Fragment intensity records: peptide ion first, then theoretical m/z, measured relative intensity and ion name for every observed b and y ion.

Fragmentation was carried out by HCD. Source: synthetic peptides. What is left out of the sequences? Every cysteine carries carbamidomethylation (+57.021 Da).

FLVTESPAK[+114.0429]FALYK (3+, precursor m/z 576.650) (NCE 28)
147.113|10 <y1>
261.160|68 <b2>
310.176|15 <y2>
360.228|6 <b3>
423.260|7 <y3>
442.255|3 <y6++>
461.276|2 <b4>
494.297|9 <y4>
526.300|44 <y8++>
569.816|35 <y9++>
590.318|2 <b5>
634.338|13 <y10++>
641.366|20 <y5>
684.862|48 <y11++>
734.396|100 <y12++>
790.938|14 <y13++>
883.504|7 <y6>
954.541|6 <y7>
1051.594|38 <y8>
1138.625|20 <y9>
1267.668|9 <y10>
1368.716|2 <y11>

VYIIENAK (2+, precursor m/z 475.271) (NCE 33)
147.113|12 <y1>
218.150|11 <y2>
263.139|45 <b2>
332.193|35 <y3>
344.205|1 <y6++>
376.223|4 <b3>
461.235|44 <y4>
574.320|78 <y5>
687.404|100 <y6>
850.467|27 <y7>

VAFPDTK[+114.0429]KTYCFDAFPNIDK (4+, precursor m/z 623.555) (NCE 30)
147.113|7 <y1>
171.113|29 <b2>
262.140|9 <y2>
293.663|21 <y5++>
318.181|8 <b3>
367.198|5 <y6++>
375.224|7 <y3>
489.267|9 <y4>
530.261|1 <b5>
586.320|100 <y5>
613.779|2 <y10++>
725.346|23 <y17+++>
733.388|18 <y6>
774.368|11 <y18+++>
786.879|1 <b12++>
804.425|20 <y7>
844.393|3 <b13++>
879.911|2 <b14++>
919.452|14 <y8>
930.951|1 <y14++>
981.475|3 <y15++>
1038.988|2 <y16++>
1066.520|6 <y9>
1087.515|6 <y17++>
1226.551|3 <y10>

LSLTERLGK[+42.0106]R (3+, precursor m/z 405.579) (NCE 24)
201.123|7 <b2>
336.219|2 <y5++>
400.741|2 <y6++>
451.264|18 <y7++>
507.806|56 <y8++>
551.322|100 <y9++>

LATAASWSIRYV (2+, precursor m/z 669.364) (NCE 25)
118.086|1 <y1>
185.128|39 <b2>
281.150|21 <y2>
286.176|29 <b3>
357.213|18 <b4>
412.227|2 <y6++>
428.250|20 <b5>
437.251|33 <y3>
491.261|4 <y8++>
515.282|8 <b6>
526.780|2 <y9++>
529.293|19 <b10++>
550.335|21 <y4>
577.304|21 <y10++>
610.825|6 <b11++>
612.822|3 <y11++>
637.367|60 <y5>
701.362|6 <b7>
788.394|3 <b8>
823.446|54 <y6>
910.478|100 <y7>
981.515|70 <y8>
1052.552|33 <y9>
1057.579|17 <b10>
1153.600|37 <y10>
1220.642|1 <b11>
1224.637|7 <y11>

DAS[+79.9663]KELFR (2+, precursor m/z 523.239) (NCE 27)
175.119|24 <y1>
187.071|14 <b2>
322.187|21 <y2>
346.708|14 <y5++>
354.070|5 <b3>
430.207|14 <y6++>
435.271|44 <y3>
564.314|100 <y4>
611.207|5 <b5>
692.409|33 <y5>
724.291|3 <b6>
859.407|5 <y6>

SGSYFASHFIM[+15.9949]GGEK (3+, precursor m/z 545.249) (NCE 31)
145.061|41 <b2>
147.113|10 <y1>
232.093|19 <b3>
276.155|2 <y2>
333.177|3 <y3>
390.198|15 <y4>
467.726|23 <y8++>
511.242|26 <y9++>
537.234|11 <y5>
546.761|43 <y10++>
620.295|100 <y11++>
650.318|17 <y6>
701.827|33 <y12++>
745.343|33 <y13++>
773.853|21 <y14++>
797.386|29 <y7>
934.445|11 <y8>
1021.477|13 <y9>
1092.514|10 <y10>
1097.505|1 <b10>
1239.583|3 <y11>

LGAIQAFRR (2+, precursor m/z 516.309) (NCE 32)
171.113|47 <b2>
175.119|99 <y1>
242.150|100 <b3>
275.166|2 <y4++>
331.220|3 <y2>
339.196|11 <y5++>
355.234|13 <b4>
395.738|27 <y6++>
431.256|32 <y7++>
459.767|46 <y8++>
478.288|9 <y3>
483.293|5 <b5>
549.326|22 <y4>
554.330|4 <b6>
677.384|28 <y5>
701.398|2 <b7>
790.468|5 <y6>
857.499|40 <b8>
918.527|8 <y8>

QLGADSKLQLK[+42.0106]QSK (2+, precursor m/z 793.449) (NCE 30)
147.113|16 <y1>
234.145|51 <y2>
242.150|39 <b2>
299.171|24 <b3>
362.203|47 <y3>
370.208|8 <b4>
485.235|5 <b5>
507.819|11 <y8++>
532.309|68 <y4>
551.335|73 <y9++>
608.848|18 <y10++>
612.851|3 <b11++>
644.367|11 <y11++>
645.393|61 <y5>
672.878|97 <y12++>
700.362|12 <b7>
720.396|9 <b13++>
729.420|42 <y13++>
773.452|63 <y6>
813.446|16 <b8>
886.536|89 <y7>
941.505|4 <b9>
1014.631|27 <y8>
1054.589|27 <b10>
1101.663|67 <y9>
1216.690|48 <y10>
1224.695|13 <b11>
1287.727|15 <y11>
1344.748|100 <y12>
1352.753|3 <b12>
1457.832|4 <y13>